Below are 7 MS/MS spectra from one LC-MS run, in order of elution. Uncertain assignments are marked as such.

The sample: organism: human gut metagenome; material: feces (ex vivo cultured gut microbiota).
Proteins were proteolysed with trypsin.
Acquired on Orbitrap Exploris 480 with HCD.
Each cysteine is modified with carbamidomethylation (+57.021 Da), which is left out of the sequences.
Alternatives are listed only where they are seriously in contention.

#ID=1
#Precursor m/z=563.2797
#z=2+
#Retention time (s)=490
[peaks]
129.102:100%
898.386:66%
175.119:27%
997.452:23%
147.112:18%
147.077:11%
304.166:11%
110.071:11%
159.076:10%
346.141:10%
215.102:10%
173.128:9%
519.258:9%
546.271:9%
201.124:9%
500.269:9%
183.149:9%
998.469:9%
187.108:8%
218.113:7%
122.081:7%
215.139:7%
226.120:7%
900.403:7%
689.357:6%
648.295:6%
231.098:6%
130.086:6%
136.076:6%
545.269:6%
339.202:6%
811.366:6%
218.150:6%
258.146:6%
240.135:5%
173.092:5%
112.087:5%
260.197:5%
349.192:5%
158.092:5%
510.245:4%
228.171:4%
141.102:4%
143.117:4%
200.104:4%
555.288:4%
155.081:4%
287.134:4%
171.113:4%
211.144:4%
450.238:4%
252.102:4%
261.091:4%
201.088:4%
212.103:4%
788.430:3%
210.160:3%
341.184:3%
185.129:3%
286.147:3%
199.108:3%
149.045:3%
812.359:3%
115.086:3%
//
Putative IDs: none found

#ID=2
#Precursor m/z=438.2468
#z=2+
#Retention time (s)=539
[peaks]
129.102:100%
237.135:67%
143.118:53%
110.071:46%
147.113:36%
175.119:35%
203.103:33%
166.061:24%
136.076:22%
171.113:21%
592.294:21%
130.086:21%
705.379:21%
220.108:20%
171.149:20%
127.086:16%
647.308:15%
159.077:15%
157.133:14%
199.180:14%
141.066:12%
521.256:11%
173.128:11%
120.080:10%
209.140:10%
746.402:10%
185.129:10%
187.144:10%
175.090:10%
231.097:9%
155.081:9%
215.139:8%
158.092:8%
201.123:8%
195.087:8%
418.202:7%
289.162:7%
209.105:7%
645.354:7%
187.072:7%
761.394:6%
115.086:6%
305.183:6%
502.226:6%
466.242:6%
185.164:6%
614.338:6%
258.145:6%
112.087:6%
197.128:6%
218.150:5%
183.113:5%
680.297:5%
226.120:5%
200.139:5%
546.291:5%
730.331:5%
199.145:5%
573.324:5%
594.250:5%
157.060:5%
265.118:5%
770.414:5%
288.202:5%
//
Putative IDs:
1. AVIASESAK	90%
Modified residues: none
Assignments:
m/z 147.11: y(1)
m/z 218.15: y(2)
m/z 305.18: y(3)
m/z 521.26: y(5)
m/z 592.29: y(6)
m/z 705.38: y(7)
m/z 171.11: b(2)
m/z 129.10: y(1)-H2O
m/z 130.09: y(1)-NH3
m/z 200.14: y(2)-H2O
m/z 201.12: y(2)-NH3
m/z 209.11: y(4)-NH3(2+)
m/z 143.12: a(2)

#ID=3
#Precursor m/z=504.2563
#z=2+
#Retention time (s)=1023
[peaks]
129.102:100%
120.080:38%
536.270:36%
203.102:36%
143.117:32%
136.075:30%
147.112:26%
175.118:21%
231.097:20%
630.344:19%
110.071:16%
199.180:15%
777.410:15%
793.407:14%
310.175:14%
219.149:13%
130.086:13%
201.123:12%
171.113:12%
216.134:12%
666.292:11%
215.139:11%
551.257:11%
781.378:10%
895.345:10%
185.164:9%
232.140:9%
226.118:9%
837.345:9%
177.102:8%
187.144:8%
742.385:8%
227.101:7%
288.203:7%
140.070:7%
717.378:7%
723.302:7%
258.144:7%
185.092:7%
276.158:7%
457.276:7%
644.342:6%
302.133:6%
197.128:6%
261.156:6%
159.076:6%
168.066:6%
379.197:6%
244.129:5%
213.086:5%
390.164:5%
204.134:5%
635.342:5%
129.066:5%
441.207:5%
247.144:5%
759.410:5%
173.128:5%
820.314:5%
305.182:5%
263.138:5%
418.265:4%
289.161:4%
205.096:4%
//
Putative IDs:
1. TEAAVPEYK	90%
Modified residues: none
Assignments:
m/z 147.11: y(1)
m/z 310.18: y(2)
m/z 536.27: y(4)
m/z 635.34: y(5)
m/z 777.41: y(7)
m/z 231.10: b(2)
m/z 302.13: b(3)
m/z 129.10: y(1)-H2O
m/z 130.09: y(1)-NH3
m/z 213.09: b(2)-H2O
m/z 203.10: a(2)
m/z 390.16: internal PEY
m/z 136.08: imm Y

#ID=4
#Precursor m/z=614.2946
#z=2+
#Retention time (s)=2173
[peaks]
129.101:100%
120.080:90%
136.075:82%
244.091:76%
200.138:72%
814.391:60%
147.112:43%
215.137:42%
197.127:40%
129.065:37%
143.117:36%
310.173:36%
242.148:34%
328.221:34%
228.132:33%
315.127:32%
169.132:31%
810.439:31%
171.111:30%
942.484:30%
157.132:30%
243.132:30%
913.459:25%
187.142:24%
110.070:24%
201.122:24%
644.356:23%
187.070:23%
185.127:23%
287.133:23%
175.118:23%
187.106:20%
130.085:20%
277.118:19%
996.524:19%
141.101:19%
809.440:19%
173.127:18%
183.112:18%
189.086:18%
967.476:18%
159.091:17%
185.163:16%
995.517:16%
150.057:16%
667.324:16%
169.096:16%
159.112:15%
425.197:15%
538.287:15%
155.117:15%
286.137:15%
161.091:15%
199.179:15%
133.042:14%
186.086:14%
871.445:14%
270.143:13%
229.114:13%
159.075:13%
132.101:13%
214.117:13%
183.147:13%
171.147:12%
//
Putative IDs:
1. AGDAVFELDYK	99%
Modified residues: none
Assignments:
m/z 147.11: y(1)
m/z 310.17: y(2)
m/z 425.20: y(3)
m/z 538.29: y(4)
m/z 667.32: y(5)
m/z 814.39: y(6)
m/z 913.46: y(7)
m/z 129.07: b(2)
m/z 244.09: b(3)
m/z 315.13: b(4)
m/z 129.10: y(1)-H2O
m/z 130.09: y(1)-NH3
m/z 967.48: y(8)-NH3
m/z 287.13: a(4)
m/z 286.14: internal DAV
m/z 120.08: imm F
m/z 136.08: imm Y

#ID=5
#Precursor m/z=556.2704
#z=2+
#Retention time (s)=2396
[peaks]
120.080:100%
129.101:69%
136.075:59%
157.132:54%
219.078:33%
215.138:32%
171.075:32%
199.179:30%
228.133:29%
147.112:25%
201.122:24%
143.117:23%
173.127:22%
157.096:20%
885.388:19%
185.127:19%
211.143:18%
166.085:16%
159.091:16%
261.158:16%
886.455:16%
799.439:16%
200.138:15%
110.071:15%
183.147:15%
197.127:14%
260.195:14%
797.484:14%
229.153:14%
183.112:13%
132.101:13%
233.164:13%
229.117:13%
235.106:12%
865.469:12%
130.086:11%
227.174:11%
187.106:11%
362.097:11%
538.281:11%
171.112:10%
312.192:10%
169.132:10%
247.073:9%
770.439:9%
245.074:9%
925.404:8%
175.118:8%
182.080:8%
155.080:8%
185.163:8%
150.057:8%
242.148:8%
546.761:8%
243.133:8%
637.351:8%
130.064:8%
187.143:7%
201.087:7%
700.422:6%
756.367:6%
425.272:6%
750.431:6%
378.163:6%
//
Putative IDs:
1. DMDIVYDLK	45%
2. DMDLVYDLK	45%
Assignments, assuming the first:
m/z 147.11: y(1)
m/z 260.20: y(2)
m/z 538.28: y(4)
m/z 637.35: y(5)
m/z 750.43: y(6)
m/z 865.47: y(7)
m/z 247.07: b(2)
m/z 362.10: b(3)
m/z 129.10: y(1)-H2O
m/z 130.09: y(1)-NH3
m/z 219.08: a(2)
m/z 136.08: imm Y

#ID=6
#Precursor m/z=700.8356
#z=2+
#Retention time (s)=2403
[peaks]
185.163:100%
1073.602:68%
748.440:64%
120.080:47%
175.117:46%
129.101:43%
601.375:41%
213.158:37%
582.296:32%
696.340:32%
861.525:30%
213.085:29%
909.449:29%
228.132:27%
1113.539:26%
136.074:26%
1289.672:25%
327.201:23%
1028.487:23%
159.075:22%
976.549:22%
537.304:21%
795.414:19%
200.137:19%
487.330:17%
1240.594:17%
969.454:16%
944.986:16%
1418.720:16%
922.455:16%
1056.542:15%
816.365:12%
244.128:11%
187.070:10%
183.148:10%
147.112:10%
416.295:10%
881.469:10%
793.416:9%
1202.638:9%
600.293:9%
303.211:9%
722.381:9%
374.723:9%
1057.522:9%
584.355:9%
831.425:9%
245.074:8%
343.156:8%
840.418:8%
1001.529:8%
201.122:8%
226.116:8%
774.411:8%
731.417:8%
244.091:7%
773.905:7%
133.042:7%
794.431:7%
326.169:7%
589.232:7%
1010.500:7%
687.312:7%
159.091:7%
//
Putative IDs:
1. TGEGFNVNPFYR	99%
Modified residues: none
Assignments:
m/z 175.12: y(1)
m/z 582.30: y(4)
m/z 696.34: y(5)
m/z 795.41: y(6)
m/z 909.45: y(7)
m/z 1113.54: y(9)
m/z 159.08: b(2)
m/z 244.09: internal GEG
m/z 120.08: imm F
m/z 136.07: imm Y

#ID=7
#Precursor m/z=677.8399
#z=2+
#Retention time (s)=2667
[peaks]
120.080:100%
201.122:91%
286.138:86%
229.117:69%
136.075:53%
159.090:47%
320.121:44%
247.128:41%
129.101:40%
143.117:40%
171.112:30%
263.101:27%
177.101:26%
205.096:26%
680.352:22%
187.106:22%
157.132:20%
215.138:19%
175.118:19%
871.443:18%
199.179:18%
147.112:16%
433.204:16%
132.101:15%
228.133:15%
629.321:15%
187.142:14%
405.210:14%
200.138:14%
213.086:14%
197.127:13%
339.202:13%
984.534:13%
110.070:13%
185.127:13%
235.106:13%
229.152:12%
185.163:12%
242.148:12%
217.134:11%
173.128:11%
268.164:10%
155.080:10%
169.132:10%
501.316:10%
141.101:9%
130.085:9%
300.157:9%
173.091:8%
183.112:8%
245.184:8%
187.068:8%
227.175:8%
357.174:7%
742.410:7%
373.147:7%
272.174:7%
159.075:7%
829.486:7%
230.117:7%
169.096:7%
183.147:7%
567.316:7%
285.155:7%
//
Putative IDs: unassigned